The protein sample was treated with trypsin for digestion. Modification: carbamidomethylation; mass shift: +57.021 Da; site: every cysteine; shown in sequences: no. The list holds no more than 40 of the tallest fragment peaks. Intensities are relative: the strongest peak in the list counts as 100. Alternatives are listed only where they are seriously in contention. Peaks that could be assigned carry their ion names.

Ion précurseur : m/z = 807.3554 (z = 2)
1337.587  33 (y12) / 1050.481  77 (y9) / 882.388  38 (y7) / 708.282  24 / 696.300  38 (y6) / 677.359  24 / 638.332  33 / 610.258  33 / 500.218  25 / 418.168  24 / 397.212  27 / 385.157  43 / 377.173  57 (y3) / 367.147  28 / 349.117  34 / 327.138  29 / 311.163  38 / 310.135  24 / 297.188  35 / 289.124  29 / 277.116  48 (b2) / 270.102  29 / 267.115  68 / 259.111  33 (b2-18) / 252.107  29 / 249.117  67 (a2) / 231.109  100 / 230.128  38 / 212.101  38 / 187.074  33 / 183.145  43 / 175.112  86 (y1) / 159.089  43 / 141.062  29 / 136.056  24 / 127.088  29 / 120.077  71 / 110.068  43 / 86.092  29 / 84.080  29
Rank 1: EFASEPAWFGDSDR
Match confidence: 90%
PTMs: none
Elemental formula: C72H96N18O25
Monoisotopic mass: 1612.6794 Da
Error: +10.4 ppm
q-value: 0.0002
Neutral mass: 1612.696 Da